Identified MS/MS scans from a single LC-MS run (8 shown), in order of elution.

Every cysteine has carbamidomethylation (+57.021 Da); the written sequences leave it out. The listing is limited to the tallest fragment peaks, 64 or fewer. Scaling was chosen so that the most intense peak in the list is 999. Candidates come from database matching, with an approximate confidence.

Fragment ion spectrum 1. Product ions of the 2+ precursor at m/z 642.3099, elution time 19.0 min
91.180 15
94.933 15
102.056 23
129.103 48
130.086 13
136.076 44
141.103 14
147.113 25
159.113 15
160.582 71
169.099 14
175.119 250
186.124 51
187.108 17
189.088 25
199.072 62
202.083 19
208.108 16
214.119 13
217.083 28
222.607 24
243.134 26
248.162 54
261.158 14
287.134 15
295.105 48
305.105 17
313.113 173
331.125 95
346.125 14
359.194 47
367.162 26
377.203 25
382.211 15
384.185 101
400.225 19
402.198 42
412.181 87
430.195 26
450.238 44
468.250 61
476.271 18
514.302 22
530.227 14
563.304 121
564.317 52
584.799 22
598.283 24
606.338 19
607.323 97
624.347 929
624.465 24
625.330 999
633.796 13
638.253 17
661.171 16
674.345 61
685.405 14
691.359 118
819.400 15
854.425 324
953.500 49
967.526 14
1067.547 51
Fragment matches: y1 +K (147.113); y2 +T (248.162); y3 +E (377.203); y4 +V (476.271); y5 +S (563.304); y6 +Q (691.359); y7 +Y (854.425); y8 +V (953.500); y9 +N (1067.547); b2 +ES (217.083); b3 +N (331.125); b4 +V (430.195); y1-H2O (129.103); y1-NH3 (130.086); y3-H2O (359.194); y6-NH3 (674.345); y8-H2O 2+ (468.250); b2-H2O (199.072); b3-H2O (313.113); b4-H2O (412.181); a1 (102.056); a2 (189.088); a4 (402.198); parent-NH3 2+ (633.796); immonium Y (136.076)
Shortlist:
#1 ESNVYQSVETK (high)

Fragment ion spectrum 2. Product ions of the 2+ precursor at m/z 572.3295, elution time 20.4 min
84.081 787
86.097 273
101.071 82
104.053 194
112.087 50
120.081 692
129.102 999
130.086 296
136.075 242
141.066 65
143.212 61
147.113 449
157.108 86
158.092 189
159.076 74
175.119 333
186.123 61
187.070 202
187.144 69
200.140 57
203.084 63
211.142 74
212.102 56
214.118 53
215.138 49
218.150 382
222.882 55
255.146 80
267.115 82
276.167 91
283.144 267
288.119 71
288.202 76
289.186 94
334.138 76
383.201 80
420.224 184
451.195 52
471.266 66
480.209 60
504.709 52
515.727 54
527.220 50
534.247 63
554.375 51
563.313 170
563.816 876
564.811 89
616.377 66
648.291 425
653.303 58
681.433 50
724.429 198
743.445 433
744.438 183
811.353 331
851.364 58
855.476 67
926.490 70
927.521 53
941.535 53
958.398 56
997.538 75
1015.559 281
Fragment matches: y1 +K (147.113); y2 +A (218.150); y3 +A (289.186); y4 +M (420.224); y7 +PLI (743.445); y10 +GNT (1015.559); b2 +KG (186.123); b7 (724.429); b8 +M (855.476); b10 +AA (997.538); y1-H2O (129.102); y1-NH3 (130.086); y2-H2O (200.140); y9-NH3 2+ (471.266); b3-NH3 (283.144); b4-H2O (383.201); parent-NH3 2+ (563.816); immonium K-NH3 (84.081); immonium L/I (86.097); immonium M (104.053)
Shortlist:
#1 KGNTPLIMAAK (high)
Looks chimeric with: ADFYNEETR, charge 2, m/z 572.75; its peaks: y1 (175.119); b2 (187.070); y2 (276.167); b3 (334.138); y4 (534.247); y5 (648.291); y6 (811.353)

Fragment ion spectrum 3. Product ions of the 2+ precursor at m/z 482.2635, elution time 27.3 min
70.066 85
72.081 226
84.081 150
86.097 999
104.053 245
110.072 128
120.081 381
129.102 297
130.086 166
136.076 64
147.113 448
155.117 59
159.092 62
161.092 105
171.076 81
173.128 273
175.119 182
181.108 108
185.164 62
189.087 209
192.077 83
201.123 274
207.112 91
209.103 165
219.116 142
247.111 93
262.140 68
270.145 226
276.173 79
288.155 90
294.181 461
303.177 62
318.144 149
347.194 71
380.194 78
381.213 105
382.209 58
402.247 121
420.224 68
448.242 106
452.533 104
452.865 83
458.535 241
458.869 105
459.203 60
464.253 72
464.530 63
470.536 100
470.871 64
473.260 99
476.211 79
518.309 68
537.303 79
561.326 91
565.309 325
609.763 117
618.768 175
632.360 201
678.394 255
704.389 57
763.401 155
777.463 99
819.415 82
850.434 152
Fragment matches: y1 +K (147.113); y3 +AE (347.194); y4 +T (448.242); y5 +L (561.326); y6 +A (632.360); y7 +M (763.401); y7 2+ (382.209); y8 +S (850.434); b2 +LS (201.123); y1-H2O (129.102); y1-NH3 (130.086); a2 (173.128); parent-H2O 2+ (473.260); immonium K-NH3 (84.081); immonium L/I (86.097); immonium M (104.053)
Shortlist:
#1 LSMALTAEK (high)

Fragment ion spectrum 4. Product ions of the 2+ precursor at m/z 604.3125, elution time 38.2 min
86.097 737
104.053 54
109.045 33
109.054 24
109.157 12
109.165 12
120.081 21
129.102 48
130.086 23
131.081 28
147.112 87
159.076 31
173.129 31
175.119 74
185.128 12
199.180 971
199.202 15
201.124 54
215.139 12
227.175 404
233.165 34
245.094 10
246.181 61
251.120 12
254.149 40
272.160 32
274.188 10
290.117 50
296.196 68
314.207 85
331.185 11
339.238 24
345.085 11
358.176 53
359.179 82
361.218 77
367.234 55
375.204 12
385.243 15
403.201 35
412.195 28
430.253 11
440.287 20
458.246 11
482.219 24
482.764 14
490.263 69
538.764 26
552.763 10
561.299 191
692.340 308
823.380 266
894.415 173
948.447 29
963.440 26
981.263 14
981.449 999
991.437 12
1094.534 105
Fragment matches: y1 +R (175.119); y2 +V (274.188); y3 +S (361.218); y4 +E (490.263); y5 +A (561.299); y6 +M (692.340); y7 +M (823.380); y7 2+ (412.195); y8 +A (894.415); y9 +S (981.449); y10 +L (1094.534); b2 +IL (227.175); b3 +S (314.207); b4 +A (385.243); y9-H2O (963.440); y9-H2O 2+ (482.219); y10-H2O 2+ (538.764); b3-H2O (296.196); b4-H2O (367.234); a2 (199.180); int. SA-CO (131.081); int. SA (159.076); int. LS-CO (173.129); int. LS (201.124); int. LSA-H2O (254.149); int. LSA (272.160); int. SAM (290.117); int. LSAM (403.201); immonium L/I (86.097); immonium M (104.053)
Shortlist:
#1 ILSAMMAESVR (high)

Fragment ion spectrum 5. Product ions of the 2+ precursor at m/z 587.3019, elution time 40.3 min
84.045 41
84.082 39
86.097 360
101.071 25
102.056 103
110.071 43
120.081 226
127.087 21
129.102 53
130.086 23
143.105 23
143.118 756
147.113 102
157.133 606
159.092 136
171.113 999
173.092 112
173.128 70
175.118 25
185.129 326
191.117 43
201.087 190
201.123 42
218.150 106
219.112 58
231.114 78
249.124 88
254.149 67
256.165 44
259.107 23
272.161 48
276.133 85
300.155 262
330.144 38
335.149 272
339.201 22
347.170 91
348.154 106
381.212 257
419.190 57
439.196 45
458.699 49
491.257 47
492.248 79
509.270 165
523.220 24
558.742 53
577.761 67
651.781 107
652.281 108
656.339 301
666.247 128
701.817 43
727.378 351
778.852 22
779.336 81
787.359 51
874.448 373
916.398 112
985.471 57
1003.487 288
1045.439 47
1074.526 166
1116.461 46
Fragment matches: y1 +K (147.113); y2 +A (218.150); y3 +Y (381.212); y4 +Q (509.270); y5 +F (656.339); y6 +A (727.378); y7 +F (874.448); y8 +E (1003.487); y9 +A (1074.526); b2 +VA (171.113); b3 +E (300.155); y1-H2O (129.102); y1-NH3 (130.086); y2-NH3 (201.123); y4-NH3 (492.248); y8-H2O (985.471); a2 (143.118); a3 (272.161); int. AE-CO (173.092); int. FA-CO (191.117); int. AE (201.087); int. FA (219.112); int. FQ (276.133); int. AEF-H2O (330.144); int. AFQ (347.170); int. AEF (348.154); int. AEFA (419.190); int. FQY (439.196); immonium E-H2O (84.045); immonium K-NH3 (84.082); immonium Q (101.071); immonium E (102.056); immonium F (120.081)
Shortlist:
#1 VAEFAFQYAK (high)
Looks chimeric with: ALATVWAEHLSEDCR, charge 3, m/z 586.62; its peaks: y1 (175.118); b2 (185.129); b3 (256.165); y2 (335.149); y5 (666.247); y6 (779.336); y7 (916.398); y8 (1045.439)

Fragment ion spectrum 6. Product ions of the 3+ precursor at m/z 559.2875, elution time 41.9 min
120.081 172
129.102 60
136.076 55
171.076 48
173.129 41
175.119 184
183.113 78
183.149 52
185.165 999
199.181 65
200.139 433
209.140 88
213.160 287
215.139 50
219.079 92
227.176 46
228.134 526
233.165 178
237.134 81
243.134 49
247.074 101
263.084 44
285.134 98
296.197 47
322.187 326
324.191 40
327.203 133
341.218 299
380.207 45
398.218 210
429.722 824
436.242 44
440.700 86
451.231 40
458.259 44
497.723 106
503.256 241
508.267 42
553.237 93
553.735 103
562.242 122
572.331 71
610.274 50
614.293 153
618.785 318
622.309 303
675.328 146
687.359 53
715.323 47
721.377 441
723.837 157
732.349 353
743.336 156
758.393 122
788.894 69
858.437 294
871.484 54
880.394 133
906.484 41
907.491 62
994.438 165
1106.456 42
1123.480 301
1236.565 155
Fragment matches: y1 +R (175.119); y2 +F (322.187); y3 +E (451.231); y4 +Y (614.293); y5 +E (743.336); y6 +H (880.394); y6 2+ (440.700); y7 +N (994.438); y7 2+ (497.723); y8 +E (1123.480); y8 2+ (562.242); y9 +I (1236.565); y9 2+ (618.785); y10 2+ +L (675.328); y11 2+ +N (732.349); y12 2+ +I (788.894); b2 +VI (213.160); b3 +N (327.203); y8-NH3 (1106.456); y8-H2O 2+ (553.237); y8-NH3 2+ (553.735); y9-NH3 2+ (610.274); y11-NH3 2+ (723.837); b8-H2O 2+ (458.259); a2 (185.165); int. LI-CO (199.181); int. IN-CO (200.139); int. IE-CO (215.139); int. LI (227.176); int. IN (228.134); int. IE (243.134); int. INL (341.218); immonium F (120.081); immonium Y (136.076)
Shortlist:
#1 VINLIENHEYEFR (high)
Looks chimeric with: IFHVNWFR, charge 2, m/z 559.80; its peaks: b3 (398.218); y3 (508.267); y4 (622.309); y5 (721.377); y6 (858.437)

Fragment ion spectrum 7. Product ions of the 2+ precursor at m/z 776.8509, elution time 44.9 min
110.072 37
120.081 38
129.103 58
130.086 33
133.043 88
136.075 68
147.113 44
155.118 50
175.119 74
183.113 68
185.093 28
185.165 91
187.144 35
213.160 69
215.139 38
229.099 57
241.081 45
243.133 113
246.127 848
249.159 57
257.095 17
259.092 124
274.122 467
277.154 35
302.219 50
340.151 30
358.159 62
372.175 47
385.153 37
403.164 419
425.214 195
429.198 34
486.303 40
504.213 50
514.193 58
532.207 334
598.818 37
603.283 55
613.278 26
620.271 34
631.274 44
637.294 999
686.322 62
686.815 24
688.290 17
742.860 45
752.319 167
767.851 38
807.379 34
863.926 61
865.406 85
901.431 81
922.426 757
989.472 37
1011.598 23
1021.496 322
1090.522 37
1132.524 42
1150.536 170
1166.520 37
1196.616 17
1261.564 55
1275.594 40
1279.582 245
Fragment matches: y1 +R (175.119); y3 +SY (425.214); y5 +PD (637.294); y6 +D (752.319); y7 +L (865.406); y8 +G (922.426); y9 +V (1021.496); y10 +E (1150.536); y11 +E (1279.582); b2 +CL (274.122); b3 +E (403.164); b4 +E (532.207); b5 +V (631.274); b6 +G (688.290); y5-NH3 (620.271); y10-H2O (1132.524); y11-H2O (1261.564); b3-H2O (385.153); b4-H2O (514.193); a1 (133.043); a2 (246.127); a4 (504.213); a5 (603.283); parent-H2O 2+ (767.851); int. LE-CO (215.139); int. EE-H2O (241.081); int. LE (243.133); int. EE (259.092); int. EEV-H2O (340.151); int. EEV (358.159); int. LEE (372.175); immonium Y (136.075)
Shortlist:
#1 CLEEVGLDPDSYR (high)

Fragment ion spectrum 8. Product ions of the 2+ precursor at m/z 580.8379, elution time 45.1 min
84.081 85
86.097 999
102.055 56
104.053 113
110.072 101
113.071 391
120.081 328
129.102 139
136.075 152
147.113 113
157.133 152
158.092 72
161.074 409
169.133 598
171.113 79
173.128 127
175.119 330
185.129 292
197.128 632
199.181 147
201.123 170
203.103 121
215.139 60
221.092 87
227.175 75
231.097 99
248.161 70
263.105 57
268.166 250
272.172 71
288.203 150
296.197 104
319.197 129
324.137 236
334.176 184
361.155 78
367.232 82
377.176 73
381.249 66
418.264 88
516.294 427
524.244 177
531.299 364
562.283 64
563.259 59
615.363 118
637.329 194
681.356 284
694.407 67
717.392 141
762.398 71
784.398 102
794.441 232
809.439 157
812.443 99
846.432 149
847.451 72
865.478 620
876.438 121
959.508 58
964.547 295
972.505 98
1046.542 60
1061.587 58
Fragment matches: y1 +R (175.119); y2 +L (288.203); y5 +TYE (681.356); y6 +L (794.441); y7 +A (865.478); y8 +V (964.547); y9 2+ +P (531.299); b2 +VP (197.128); b3 +V (296.197); b4 +A (367.232); y1-NH3 (158.092); a2 (169.133); int. AL-CO (157.133); int. VA (171.113); int. AL (185.129); int. LT (215.139); int. PVA (268.166); int. PVAL (381.249); immonium L/I (86.097); immonium E (102.055); immonium Y (136.075)
Shortlist:
#1 VPVALTYELR (high)
Looks chimeric with: TETMHQNLFLFSDR, charge 3, m/z 580.28; its peaks: b2 (231.097); y3 (377.176); y4 (524.244); y5 (637.329); y6 (784.398)

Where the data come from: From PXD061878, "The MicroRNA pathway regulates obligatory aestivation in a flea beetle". Sample source (organism): Psylliodes chrysocephalus. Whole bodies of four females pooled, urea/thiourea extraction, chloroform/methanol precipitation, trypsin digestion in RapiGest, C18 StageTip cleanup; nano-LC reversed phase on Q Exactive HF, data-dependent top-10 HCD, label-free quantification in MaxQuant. Sample details: material: whole body, adult females (pool of 4). The peptides result from digestion with trypsin. Fragmentation type: HCD.